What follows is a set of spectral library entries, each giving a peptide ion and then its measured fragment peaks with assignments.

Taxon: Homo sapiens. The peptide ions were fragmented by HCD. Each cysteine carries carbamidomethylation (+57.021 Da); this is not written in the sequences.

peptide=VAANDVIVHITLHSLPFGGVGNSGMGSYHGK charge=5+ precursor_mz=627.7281
110.072 30 imm. H
129.103 10 y1-H2O
143.119 83 a2
171.114 80 b2
172.073 9 int GN
186.089 9 int AN
204.136 25 y2
217.135 26 int PF-CO
230.079 9 int ND
245.131 10 int PF
301.115 23 int AND
302.153 8 int PFG
329.148 11 int NDV
341.196 31 y3
359.173 21 int PFGG
372.151 11
390.181 11 y7++
400.185 11 int ANDV
418.692 11 y8++
430.248 13
458.242 15 int PFGGV
462.210 18 y9++
471.223 14 b5
504.258 12 y4
517.910 24 y16+++
547.743 17 y11++
591.290 14 y5
607.345 9
641.854 21
648.314 100 y6
650.857 19
654.298 22 y14++
677.368 13
686.377 16
692.894 11
693.397 12
698.402 15
707.404 12
726.907 14 b14-H2O++
727.833 10 y15++
733.915 11
734.411 13
735.914 14 b14++
742.921 9
767.349 10 y16-H2O++
767.852 22 y16-NH3++
776.360 77 y16++
779.353 32 y7
783.449 10 b15-H2O++
783.947 13 b15-NH3++
788.424 10
836.377 63 y8
883.525 9
886.485 30
922.002 27
923.404 32 y9
936.527 9
964.540 10
971.537 14 b19++
972.038 23 b19++ 13C
1037.453 16 y10
1077.438 13
1094.471 36 y11
1307.592 10 y14
Match probability: 99%

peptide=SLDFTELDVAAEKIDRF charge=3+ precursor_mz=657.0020
119.081 9
120.081 30 imm. F
129.102 9
130.065 3
133.042 3
136.075 4
155.081 5
159.091 3
173.128 100 a2
201.123 28 b2
203.102 3 int TE-CO
226.154 6
227.102 6
229.119 4 int LD
229.154 9
231.095 9 int TE
235.107 11 int DF-CO
244.165 9
249.122 3 int FT
254.149 6
262.085 5
263.103 7 int DF
264.134 3
268.164 3
316.150 18 b3
322.186 8 y2
323.207 9
339.239 6
340.186 4
346.140 5 int DFT-H2O
355.142 7
364.150 5 int DFT
437.215 4 y3
444.168 2
459.206 4 int TELD
475.179 5
475.256 3 y8++
493.191 3 int DFTE
524.792 3 y9++
525.212 3
550.298 5 y4
566.365 18
582.303 4 y10++
616.216 4
638.846 8 y11++
639.358 4
678.392 6 y5
694.365 3 y12-H2O++
703.375 5 y12++
703.870 5
713.431 3
719.324 4
753.891 11 y13++
807.432 6 y6
827.415 6
878.470 10 y7
884.941 8 y15++
947.468 4
949.509 19 y8
973.594 5
1048.578 8 y9
1163.604 13 y10
1276.695 6 y11
1277.681 3
Match probability: 99%

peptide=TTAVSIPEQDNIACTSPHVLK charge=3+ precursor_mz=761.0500
117.102 11
129.102 14 y1-H2O
130.086 40 y1-NH3
133.043 8 imm. C(cam)
136.076 14
143.118 17 int AV-CO
147.113 18 y1
157.097 14
171.112 10 int AV
173.092 7 int TA
173.128 14
175.107 41 a2
185.092 76 b2-H2O
187.144 20
199.107 12 int PE-CO
203.102 36 b2
211.107 10
227.102 26 int PE
228.134 17 int NI
235.118 8 int PH
240.134 20 int AVS-H2O
256.128 100 b3-H2O
258.144 19 int AVS
260.196 21 y2
274.139 45 b3
343.161 13 int DNI
345.213 15 a4
353.218 8
355.160 24 int PEQ
359.265 8 y3
367.197 10
373.207 13 b4
424.221 7
438.234 32
442.228 13 b5-H2O
456.244 17
460.240 7 b5
470.187 28 int PEQD
537.305 8
555.315 10 b6-H2O
567.205 14
584.229 23 int PEQDN
593.376 31 y5
669.318 11
675.788 14
680.287 9
680.406 17 y6
697.313 26 int PEQDNI
725.328 14
741.870 7 y13++
753.332 8
768.354 7
781.455 19 y7
845.912 7 y15-H2O++
846.408 16 y15-NH3++
854.918 96 y15++
866.415 7
911.468 10 y16++
941.486 39 y8
1012.522 82 y9
1125.611 11 y10
1239.653 12 y11
1354.676 14 y12
1708.829 17 y15
Match probability: 90%

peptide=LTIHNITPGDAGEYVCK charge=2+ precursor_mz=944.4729
110.071 73 imm. H
120.081 9
126.055 17
127.039 15
129.102 34 y1-H2O
130.086 13 y1-NH3
133.043 16 imm. C(cam)
136.075 36 imm. Y
138.055 31
145.049 12
147.112 30 y1
159.091 8
163.060 13
168.065 11
179.048 9
186.076 11
204.086 26
215.139 12 b2
223.155 9 int IH-CO
235.107 10
251.149 13 int IH
252.108 29 int HN
276.101 37
289.132 10 y2-H2O
307.143 68 y2
324.156 8
346.208 11
365.191 17 int IHN
395.192 8
406.211 17 y3
437.286 17 a4
448.229 9
465.282 27 b4
466.234 13
523.250 15
527.209 10 int PGDAGE
541.258 10
561.313 12 b5-H2O
562.302 10 b5-NH3
569.273 22 y4
572.300 11
579.323 46 b5
651.342 13
669.355 100
690.267 10
692.407 26 b6
755.337 11 y6
775.445 18 b7-H2O
780.857 22 y14++
789.346 9
793.459 25 b7
826.372 25 y7
839.403 26
935.950 17 prec-NH3++
998.420 9 y9
1050.556 14
1095.476 74 y10
1107.521 10
1192.607 35
1196.523 42 y11
1220.604 75
1309.615 18 y12
1319.661 10 b13
1423.641 18 y13
Match probability: 90%

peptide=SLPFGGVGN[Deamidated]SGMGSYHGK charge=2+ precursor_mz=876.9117
110.072 2 imm. H
120.082 4 imm. F
129.103 2 y1-H2O
136.077 5 imm. Y
173.130 10 a2
201.125 3 b2
204.136 6 y2
217.135 20 int PF-CO
233.130 6
245.130 10 int PF
249.125 4
261.126 5
277.120 6
297.110 3
298.177 4 b3
302.153 6 int PFG
341.195 8 y3
359.174 9 int PFGG
376.201 2
394.164 10
430.249 11
458.243 13 int PFGGV
487.270 1
504.261 3 y4
515.265 3 int PFGGVG
541.282 4 b6-H2O
591.291 2 y5
626.277 1 y13++
630.292 11
645.783 2 y14-H2O++
648.318 7 y6
654.790 9 y14++
661.286 2
675.286 2
703.799 1
712.805 2
717.326 1
728.327 5 y15++
733.317 2
767.848 12 y16-H2O++
776.852 100 y16++
779.346 1
836.376 7 y8
867.900 1 prec-H2O++
892.332 3
905.397 2 y9-H2O
923.412 27 y9
996.442 5
1001.427 3
1010.432 4
1020.430 1 y10-H2O
1038.440 11 y10
1077.453 5 y11-H2O
1095.461 38 y11
1105.462 2
1194.526 6 y12
1212.506 2
1251.552 7 y13
1290.571 2 y14-H2O
1308.573 19 y14
1349.549 2
1455.638 6 y15
1552.702 6 y16
1630.666 2
Match probability: 99%